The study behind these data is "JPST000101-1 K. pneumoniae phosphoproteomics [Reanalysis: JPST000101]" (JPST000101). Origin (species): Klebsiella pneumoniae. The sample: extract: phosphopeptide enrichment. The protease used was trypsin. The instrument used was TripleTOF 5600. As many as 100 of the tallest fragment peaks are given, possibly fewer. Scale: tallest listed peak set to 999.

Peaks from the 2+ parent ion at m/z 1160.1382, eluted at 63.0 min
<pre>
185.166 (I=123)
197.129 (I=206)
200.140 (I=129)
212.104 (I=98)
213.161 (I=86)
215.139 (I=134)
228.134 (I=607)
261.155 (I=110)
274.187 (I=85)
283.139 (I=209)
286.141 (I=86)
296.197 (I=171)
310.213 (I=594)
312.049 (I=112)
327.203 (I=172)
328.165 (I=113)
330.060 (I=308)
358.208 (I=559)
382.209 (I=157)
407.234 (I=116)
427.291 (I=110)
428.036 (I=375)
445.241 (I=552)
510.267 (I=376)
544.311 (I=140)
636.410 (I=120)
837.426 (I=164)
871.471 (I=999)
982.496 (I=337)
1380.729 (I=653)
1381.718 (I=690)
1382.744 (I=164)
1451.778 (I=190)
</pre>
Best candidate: LTLVQVVDAPGQVQPMVVSPNK (probable, 90%)
Modified residues: none | Elemental formula: C103H175N27O31S | Intensity explained: 75% | Bond coverage: 9 of 21 | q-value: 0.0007 | Protein match: 6-phosphogluconolactonase (pgl, A6T6J6) | Protein positions: 26-47 | Organism: Klebsiella pneumoniae
Annotation: [(871.471, "y8"), (1380.729, "y13"), (228.134, "internal-VQ"), (310.213, "b3-H2O"), (358.208, "y3"), (445.241, "y4"), (510.267, "internal-PGQVQ"), (982.496, "y9-NH3"), (283.139, "internal-PGQ"), (197.129, "b2-H2O"), (1451.778, "y14"), (327.203, "internal-VQV"), (382.209, "internal-PGQV"), (544.311, "y5"), (215.139, "b2"), (200.140, "internal-VQ-CO"), (185.166, "internal-LV-CO"), (636.410, "b6-H2O"), (261.155, "y2"), (427.291, "b4"), (212.104, "internal-PN"), (213.161, "internal-LV"), (286.141, "internal-VDA")]